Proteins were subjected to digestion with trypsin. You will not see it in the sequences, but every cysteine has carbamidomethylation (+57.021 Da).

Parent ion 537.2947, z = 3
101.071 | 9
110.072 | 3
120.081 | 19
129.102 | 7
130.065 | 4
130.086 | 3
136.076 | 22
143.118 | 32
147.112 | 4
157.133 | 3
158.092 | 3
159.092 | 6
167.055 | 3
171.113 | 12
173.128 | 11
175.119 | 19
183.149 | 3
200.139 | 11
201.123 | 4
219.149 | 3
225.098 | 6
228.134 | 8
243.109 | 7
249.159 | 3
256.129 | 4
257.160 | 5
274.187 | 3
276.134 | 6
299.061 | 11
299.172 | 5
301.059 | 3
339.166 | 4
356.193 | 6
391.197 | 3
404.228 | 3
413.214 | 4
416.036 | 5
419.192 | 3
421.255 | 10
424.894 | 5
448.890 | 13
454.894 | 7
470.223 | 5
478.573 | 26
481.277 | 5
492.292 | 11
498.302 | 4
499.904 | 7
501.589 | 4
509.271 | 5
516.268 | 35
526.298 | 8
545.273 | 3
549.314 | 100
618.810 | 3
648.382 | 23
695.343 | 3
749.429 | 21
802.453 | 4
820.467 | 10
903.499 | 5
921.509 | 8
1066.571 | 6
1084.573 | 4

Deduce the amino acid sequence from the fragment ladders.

The uncharged mass of the precursor at m/z 537.2947 (3+) is 1608.862 Da.

Reading the y ions from the C-terminus, with water plus a proton (19.018) as the start:
y1 175.119: +156.101 = R
y2 274.187: +99.068 = V
y3 421.255: +147.068 = F
y4 492.292: +71.037 = A
y5 549.314: +57.022 = G
y6 648.382: +99.068 = V
y7 749.429: +101.047 = T
y8 820.467: +71.038 = A
y9 921.509: +101.042 = T
y10 1084.573: +163.064 = Y
Mass difference, last y ion to MH+: 525.30 = a gap, not read here

b series, N-terminal end first, starting from the mass of a proton (1.007):
b2 171.113: +170.106 = a gap that fits A + V, or G + L/I (order open)
b3 299.172: +128.059 = Q
b4 413.214: +114.042 = N
b5 526.298: +113.084 = L/I

These steps get as far as [gap 170.106]QNLYTATVGAFVR, leaving the gaps open. L is written for L/I.

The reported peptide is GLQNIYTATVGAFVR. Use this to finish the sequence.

The gap of 170.106 is GL, calculated 170.106.
Peptide mass: 1608.862 Da (calculated).

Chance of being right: 99%
Assignments:
- imm Q, 101.071
- imm F, 120.081
- imm Y, 136.076
- a2, 143.118
- y1-NH3, 158.092
- b2, 171.113
- int. TV-CO, 173.128
- y1, 175.119
- int. NI-CO, 200.139
- int. TV, 201.123
- int. NI, 228.134
- int. QN, 243.109
- y2-NH3, 257.160
- y2, 274.187
- int. GAF, 276.134
- b3, 299.172
- int. LQN, 356.193
- int. NIY, 391.197
- y3-NH3, 404.228
- b4, 413.214
- y3, 421.255
- y4, 492.292
- a5, 498.302
- b5-NH3, 509.271
- b5, 526.298
- y5, 549.314
- y6, 648.382
- y7, 749.429
- y8-H2O, 802.453
- y8, 820.467
- y9-H2O, 903.499
- y9, 921.509
- y10-H2O, 1066.571
- y10, 1084.573